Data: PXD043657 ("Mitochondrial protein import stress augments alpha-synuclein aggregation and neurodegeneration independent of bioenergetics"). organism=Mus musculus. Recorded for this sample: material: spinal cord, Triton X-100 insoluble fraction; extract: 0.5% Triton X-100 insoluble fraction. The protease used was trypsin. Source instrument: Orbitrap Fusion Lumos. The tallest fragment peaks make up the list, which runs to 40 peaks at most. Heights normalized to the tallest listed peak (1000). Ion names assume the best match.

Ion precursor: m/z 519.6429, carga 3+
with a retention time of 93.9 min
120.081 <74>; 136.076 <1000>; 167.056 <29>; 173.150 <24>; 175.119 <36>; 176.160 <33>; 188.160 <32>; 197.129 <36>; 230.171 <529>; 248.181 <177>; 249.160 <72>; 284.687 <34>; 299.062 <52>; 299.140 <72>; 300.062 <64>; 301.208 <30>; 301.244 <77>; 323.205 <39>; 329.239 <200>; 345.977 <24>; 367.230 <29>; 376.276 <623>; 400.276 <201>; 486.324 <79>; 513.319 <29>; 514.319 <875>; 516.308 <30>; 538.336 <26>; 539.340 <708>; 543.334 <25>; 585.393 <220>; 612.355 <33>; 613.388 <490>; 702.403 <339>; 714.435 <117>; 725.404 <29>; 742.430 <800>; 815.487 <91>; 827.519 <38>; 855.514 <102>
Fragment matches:
mz,ion
376.276,y1 +K[+229.1629]
539.340,y2 +Y
702.403,y3 +Y
815.487,y4 +L
329.239,b1 +[+229.1629]-V
400.276,b2 +A
514.319,b3 +N
613.388,b4 +V
742.430,b5 +E
855.514,b6 +L
725.404,b5-NH3
301.244,a1
486.324,a3
585.393,a4
714.435,a5
827.519,a6
136.076,immonium Y
230.171,whole tag
Assignment: [+229.1629]-VANVELYYK[+229.1629], very strong
Molecular formula: C68[13C]8H119N13[15N]2O19
Theoretical neutral mass: 1555.9016 Da
Matched intensity: 87%
Bond coverage: 8 of 8
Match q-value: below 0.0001
Order taken from the database: none